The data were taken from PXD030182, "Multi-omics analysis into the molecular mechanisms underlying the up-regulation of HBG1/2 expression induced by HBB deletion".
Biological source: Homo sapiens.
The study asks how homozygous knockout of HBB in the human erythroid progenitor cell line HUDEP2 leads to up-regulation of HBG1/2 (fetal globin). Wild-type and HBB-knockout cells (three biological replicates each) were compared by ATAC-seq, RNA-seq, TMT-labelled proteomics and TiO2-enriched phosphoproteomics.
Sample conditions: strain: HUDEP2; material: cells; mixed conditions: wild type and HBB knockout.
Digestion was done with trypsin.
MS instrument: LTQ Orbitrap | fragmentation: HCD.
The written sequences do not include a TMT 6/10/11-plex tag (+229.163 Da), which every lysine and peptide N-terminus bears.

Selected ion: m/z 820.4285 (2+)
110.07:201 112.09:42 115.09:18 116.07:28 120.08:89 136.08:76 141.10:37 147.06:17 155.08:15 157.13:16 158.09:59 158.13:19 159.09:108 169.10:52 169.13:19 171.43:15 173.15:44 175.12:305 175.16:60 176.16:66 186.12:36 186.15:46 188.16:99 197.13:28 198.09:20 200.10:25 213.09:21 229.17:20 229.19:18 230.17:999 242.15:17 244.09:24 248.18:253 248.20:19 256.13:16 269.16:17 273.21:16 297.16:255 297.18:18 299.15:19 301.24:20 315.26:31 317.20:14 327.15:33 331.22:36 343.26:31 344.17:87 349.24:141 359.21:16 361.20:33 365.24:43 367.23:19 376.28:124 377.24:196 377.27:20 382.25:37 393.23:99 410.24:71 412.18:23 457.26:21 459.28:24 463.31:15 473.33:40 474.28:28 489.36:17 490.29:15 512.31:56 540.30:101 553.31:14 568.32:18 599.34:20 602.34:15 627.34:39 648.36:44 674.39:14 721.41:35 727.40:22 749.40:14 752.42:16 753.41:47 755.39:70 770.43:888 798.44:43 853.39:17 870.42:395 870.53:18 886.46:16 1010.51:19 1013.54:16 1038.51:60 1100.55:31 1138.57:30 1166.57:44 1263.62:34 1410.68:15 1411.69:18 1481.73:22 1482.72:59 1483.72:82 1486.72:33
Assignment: FYSQDPAQIWR
Reliability: 0.99
Also possible: none found
PTMs: only the fixed ones
Elemental formula: C74[13C]4H111N18[15N]O20
Theoretical neutral mass: 1638.8357 Da
Precursor error: +4.1 ppm
Bond coverage: 9 of 10
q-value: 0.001
Protein match: Succinate-semialdehyde dehydrogenase, mitochondrial (ALDH5A1, P51649)
Location: 470-480
Measured neutral mass: 1638.842 Da
Peptide ends: one end was not made by the enzyme
Stretches of unproven order: P6-A7
Peaks accounted for:
| m/z | ion |
|---|---|
| 112.09 | imm(R-NH3) |
| 120.08 | imm(F) |
| 136.08 | imm(Y) |
| 141.10 | int. PA-CO |
| 158.09 | y(1)-NH3 |
| 159.09 | imm(W) |
| 169.10 | int. PA |
| 175.12 | y(1) |
| 200.10 | int. AQ |
| 213.09 | int. DP |
| 230.17 | tag ion |
| 242.15 | int. QI |
| 244.09 | int. QD |
| 297.16 | int. PAQ |
| 344.17 | y(2)-NH3 |
| 349.24 | a(1) |
| 361.20 | y(2) |
| 377.24 | b(1) |
| 410.24 | int. PAQI |
| 412.18 | int. QDPA |
| 457.26 | y(3)-NH3 |
| 474.28 | y(3) |
| 512.31 | a(2) |
| 540.30 | b(2) |
| 599.34 | a(3) |
| 602.34 | y(4) |
| 627.34 | b(3) |
| 727.40 | a(4) |
| 753.41 | y(6)-NH3 |
| 755.39 | b(4) |
| 770.43 | y(6) |
| 853.39 | b(5)-NH3 |
| 870.42 | b(5) |
| 1010.51 | a(7) |
| 1038.51 | b(7) |
| 1100.55 | y(9) |
| 1138.57 | a(8) |
| 1166.57 | b(8) |
| 1263.62 | y(10) |